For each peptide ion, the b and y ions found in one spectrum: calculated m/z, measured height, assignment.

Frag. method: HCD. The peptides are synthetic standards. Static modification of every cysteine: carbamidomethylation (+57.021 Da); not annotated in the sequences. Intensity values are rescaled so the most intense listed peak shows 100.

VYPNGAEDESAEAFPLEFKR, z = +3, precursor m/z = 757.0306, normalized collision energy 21
(175.119 : 1) "y1"
(263.139 : 29) "b2"
(395.235 : 5) "y6++"
(450.282 : 1) "y3"
(468.769 : 2) "y7++"
(504.287 : 2) "y8++"
(568.809 : 1) "y9++"
(602.293 : 1) "b6"
(604.327 : 1) "y10++"
(647.843 : 1) "y11++"
(692.409 : 1) "y5"
(712.364 : 1) "y12++"
(769.878 : 2) "y13++"
(789.462 : 10) "y6"
(834.399 : 4) "y14++"
(869.918 : 2) "y15++"
(898.429 : 10) "y16++"
(936.530 : 2) "y7"
(955.450 : 7) "y17++"
(1003.976 : 100) "y18++"
(1007.567 : 1) "y8"
(1085.508 : 1) "y19++"

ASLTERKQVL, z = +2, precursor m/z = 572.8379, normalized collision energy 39
(132.102 : 14) "y1"
(159.076 : 37) "b2"
(231.170 : 16) "y2"
(272.160 : 4) "b3"
(322.216 : 1) "y5++"
(359.229 : 1) "y3"
(373.208 : 5) "b4"
(386.737 : 1) "y6++"
(393.727 : 3) "b7++"
(437.261 : 14) "y7++"
(457.756 : 44) "b8++"
(487.324 : 4) "y4"
(493.803 : 17) "y8++"
(502.251 : 1) "b5"
(507.291 : 9) "b9++"
(537.319 : 11) "y9++"
(643.425 : 16) "y5"
(658.352 : 7) "b6"
(772.468 : 31) "y6"
(786.447 : 31) "b7"
(873.515 : 100) "y7"
(914.505 : 14) "b8"
(986.599 : 33) "y8"
(1013.574 : 1) "b9"
(1073.631 : 9) "y9"

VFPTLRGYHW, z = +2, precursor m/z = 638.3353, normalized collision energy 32
(205.097 : 16) "y1"
(247.144 : 11) "b2"
(342.156 : 9) "y2"
(515.267 : 77) "y8++"
(536.290 : 2) "b9++"
(588.801 : 17) "y9++"
(714.430 : 2) "b6"
(718.342 : 2) "y5"
(831.426 : 4) "y6"
(932.474 : 10) "y7"
(934.515 : 6) "b8"
(1029.526 : 100) "y8"
(1071.573 : 6) "b9"
(1176.595 : 3) "y9"

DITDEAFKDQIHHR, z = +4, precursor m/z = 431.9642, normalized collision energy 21
(175.119 : 2) "y1"
(225.122 : 1) "y3++"
(229.118 : 6) "b2"
(312.178 : 1) "y2"
(330.166 : 1) "b3"
(345.693 : 1) "y5++"
(384.540 : 1) "y9+++"
(403.207 : 2) "y6++"
(427.555 : 4) "y10+++"
(449.237 : 2) "y3"
(465.897 : 6) "y11+++"
(467.254 : 1) "y7++"
(499.580 : 100) "y12+++"
(537.274 : 1) "y13+++"
(540.789 : 4) "y8++"
(576.307 : 5) "y9++"
(640.828 : 11) "y10++"
(698.342 : 4) "y11++"
(805.406 : 1) "y6"
(805.408 : 1) "y13++"

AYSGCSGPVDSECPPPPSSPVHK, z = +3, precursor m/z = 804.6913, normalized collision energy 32
(147.113 : 12) "y1"
(235.108 : 25) "b2"
(284.166 : 14) "y5++"
(284.172 : 14) "y2"
(322.140 : 7) "b3"
(376.208 : 8) "y7++"
(379.161 : 5) "b4"
(424.735 : 59) "y8++"
(473.261 : 53) "y9++"
(480.293 : 24) "y4"
(521.788 : 78) "y10++"
(539.192 : 8) "b5"
(567.325 : 9) "y5"
(654.357 : 7) "y6"
(683.245 : 4) "b7"
(751.410 : 44) "y7"
(848.462 : 100) "y8"
(865.414 : 11) "y16++"
(879.367 : 13) "b9"
(893.925 : 11) "y17++"
(945.515 : 99) "y9"
(994.393 : 11) "b10"
(1042.568 : 91) "y10"
(1089.483 : 7) "y21++"
(1202.599 : 12) "y11"
(1210.468 : 8) "b12"
(1370.499 : 7) "b13"
(1418.673 : 8) "y13"
(1533.700 : 8) "y14"

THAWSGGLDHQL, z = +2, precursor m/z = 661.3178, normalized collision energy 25
(132.102 : 17) "y1"
(239.114 : 85) "b2"
(260.160 : 41) "y2"
(310.151 : 53) "b3"
(397.219 : 16) "y3"
(496.230 : 31) "b4"
(595.771 : 100) "b11++"
(610.794 : 13) "y11++"
(739.373 : 14) "y7"
(826.405 : 44) "y8"
(1012.485 : 61) "y9"
(1062.475 : 29) "b10"
(1083.522 : 88) "y10"

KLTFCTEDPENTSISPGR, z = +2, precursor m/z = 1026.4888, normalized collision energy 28
(175.119 : 2) "y1"
(242.186 : 4) "b2"
(329.193 : 24) "y3"
(343.234 : 7) "b3"
(416.225 : 36) "y4"
(490.302 : 9) "b4"
(529.309 : 4) "y5"
(616.341 : 8) "y6"
(650.333 : 6) "b5"
(717.389 : 6) "y7"
(751.381 : 3) "b6"
(781.841 : 2) "y14++"
(831.432 : 6) "y8"
(880.423 : 10) "b7"
(905.899 : 2) "y16++"
(960.474 : 1) "y9"
(962.441 : 3) "y17++"
(995.450 : 66) "b8"
(1057.527 : 100) "y10"
(1172.554 : 16) "y11"
(1221.546 : 2) "b10"
(1301.597 : 6) "y12"
(1402.645 : 10) "y13"
(1562.675 : 6) "y14"
(1636.752 : 2) "b14"

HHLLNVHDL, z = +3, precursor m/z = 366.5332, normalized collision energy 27
(132.102 : 22) "y1"
(138.066 : 6) "b2++"
(194.608 : 6) "b3++"
(247.129 : 15) "y2"
(251.150 : 6) "b4++"
(275.125 : 100) "b2"
(308.172 : 5) "b5++"
(384.188 : 46) "y3"
(388.209 : 61) "b3"
(412.237 : 4) "y7++"
(483.256 : 6) "y4"
(501.293 : 6) "b4"
(597.299 : 30) "y5"
(615.336 : 10) "b5"
(710.383 : 4) "y6"
(714.405 : 10) "b6"

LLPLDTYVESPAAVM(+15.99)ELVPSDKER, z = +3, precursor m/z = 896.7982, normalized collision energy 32
(175.119 : 5) "y1"
(227.175 : 9) "b2"
(304.162 : 2) "y2"
(317.661 : 1) "y5++"
(324.228 : 3) "b3"
(366.188 : 12) "y6++"
(415.722 : 2) "y7++"
(432.257 : 13) "y3"
(437.312 : 1) "b4"
(472.264 : 1) "y8++"
(536.785 : 1) "y9++"
(547.283 : 2) "y4"
(610.303 : 3) "y10++"
(634.315 : 3) "y5"
(653.387 : 1) "b6"
(659.837 : 2) "y11++"
(731.368 : 100) "y6"
(779.401 : 14) "y14++"
(822.917 : 9) "y15++"
(830.437 : 22) "y7"
(887.438 : 11) "y16++"
(936.972 : 8) "y17++"
(943.521 : 10) "y8"
(1018.504 : 4) "y18++"
(1069.028 : 3) "y19++"
(1072.563 : 9) "y9"
(1126.541 : 7) "y20++"
(1131.593 : 1) "b10"
(1183.083 : 2) "y21++"
(1219.599 : 9) "y10"
(1231.610 : 3) "y22++"
(1257.638 : 1) "b23++"
(1318.667 : 3) "y11"
(1370.720 : 1) "b13"
(1389.704 : 2) "y12"
(1460.741 : 1) "y13"
(1557.794 : 4) "y14"
(1644.826 : 2) "y15"
(1773.869 : 1) "y16"
(1872.937 : 1) "y17"